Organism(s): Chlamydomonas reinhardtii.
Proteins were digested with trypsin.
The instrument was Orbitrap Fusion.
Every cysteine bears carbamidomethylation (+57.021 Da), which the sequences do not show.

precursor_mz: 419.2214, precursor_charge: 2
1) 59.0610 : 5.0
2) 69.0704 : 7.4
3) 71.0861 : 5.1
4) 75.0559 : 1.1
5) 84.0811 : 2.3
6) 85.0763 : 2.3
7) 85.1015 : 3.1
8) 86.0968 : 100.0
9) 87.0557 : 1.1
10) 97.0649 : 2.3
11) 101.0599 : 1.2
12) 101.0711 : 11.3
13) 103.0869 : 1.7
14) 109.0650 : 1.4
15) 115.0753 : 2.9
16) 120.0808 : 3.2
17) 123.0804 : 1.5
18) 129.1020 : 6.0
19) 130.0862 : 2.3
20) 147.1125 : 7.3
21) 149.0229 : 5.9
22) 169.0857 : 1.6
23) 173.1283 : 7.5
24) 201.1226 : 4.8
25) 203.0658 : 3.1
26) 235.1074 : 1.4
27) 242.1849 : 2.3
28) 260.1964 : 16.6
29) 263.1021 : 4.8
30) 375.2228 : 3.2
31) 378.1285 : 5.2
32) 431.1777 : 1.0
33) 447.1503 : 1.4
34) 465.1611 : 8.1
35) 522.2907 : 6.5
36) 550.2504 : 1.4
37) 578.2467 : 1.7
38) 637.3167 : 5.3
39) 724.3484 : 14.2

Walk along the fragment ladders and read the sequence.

Precursor (2+) at m/z 419.2214: neutral mass 836.428 Da.

Starting from water plus a proton (19.018), the y series reads from the C-terminus:
y1 147.1125: +128.0947 = K
y2 260.1964: +113.0839 = L/I
y3 375.2228: +115.0264 = D
y4 522.2907: +147.0679 = F
y5 637.3167: +115.0260 = D
y6 724.3484: +87.0317 = S
Going from the last y ion to the whole peptide (MH+): 113.09 = L/I

From the N-terminus, the b series, with one proton (1.007) as its origin:
b2 201.1226: +200.1153 = a gap that could be L/I + S, or T + V
b ion 578.2467: +377.1241 = an unread stretch
The last b ion falls 241.18 short of MH+ minus water, which corresponds to a gap that could be K + L/I

The matched peptide reads ISDFDLK and has a calculated mass of 836.428 Da. The masses do not tell L from I, so that choice is not read from the ladders.

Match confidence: 0.99
Marked peaks:
84.08 immonium K-NH3
86.10 immonium L/I
120.08 immonium F
129.10 y1-H2O
130.09 y1-NH3
147.11 y1
173.13 a2
201.12 b2
203.07 int. SD
235.11 int. DF-CO
242.18 y2-H2O
260.20 y2
263.10 int. DF
375.22 y3
378.13 int. DFD
465.16 int. SDFD
522.29 y4
550.25 a5
578.25 b5
637.32 y5
724.35 y6